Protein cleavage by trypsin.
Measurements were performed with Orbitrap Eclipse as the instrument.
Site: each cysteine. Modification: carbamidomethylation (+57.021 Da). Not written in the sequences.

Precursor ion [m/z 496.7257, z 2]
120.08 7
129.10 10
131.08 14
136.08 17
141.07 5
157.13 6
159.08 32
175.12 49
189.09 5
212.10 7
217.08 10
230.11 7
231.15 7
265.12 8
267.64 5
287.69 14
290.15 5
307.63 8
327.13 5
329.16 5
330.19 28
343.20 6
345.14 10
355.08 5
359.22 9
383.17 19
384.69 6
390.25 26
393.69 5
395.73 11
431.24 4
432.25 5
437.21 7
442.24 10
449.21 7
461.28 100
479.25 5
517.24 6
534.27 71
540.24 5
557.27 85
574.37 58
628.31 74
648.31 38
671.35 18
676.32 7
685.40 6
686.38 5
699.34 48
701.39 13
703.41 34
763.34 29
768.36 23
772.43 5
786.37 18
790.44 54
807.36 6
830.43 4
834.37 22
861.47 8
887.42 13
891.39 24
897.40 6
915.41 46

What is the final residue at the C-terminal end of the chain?
Arginine, R.

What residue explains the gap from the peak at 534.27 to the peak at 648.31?
Gap of 114.04 observed, consistent with residue mass 114.04 for asparagine (N).

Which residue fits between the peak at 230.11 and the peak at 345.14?
A difference of 115.03 is observed; it matches aspartate (D), residue mass 115.03.

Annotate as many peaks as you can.
y1 175.12, y2 290.15, y3 437.21, y4 534.27, y4++ 267.64, y5 648.31, y6 763.34, y7 834.37, y8 891.39, b2 159.08, b3 230.11, b4 345.14, y4-NH3 517.24, b2-H2O 141.07, b3-H2O 212.10, b4-H2O 327.13, a2 131.08, imm(F) 120.08

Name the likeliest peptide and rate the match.
1) TGADNPFDR, probability 99%
Probable co-eluting peptide: RDGIDAASEIASKR, 3+, precursor 496.93. Ions: b3 329.16, y3 390.25, b4 442.24, y4 461.28, b5 557.27, y5 574.37, b6 628.31, b7 699.34, y6 703.41, b8 786.37, y7 790.44, y8 861.47, b9 915.41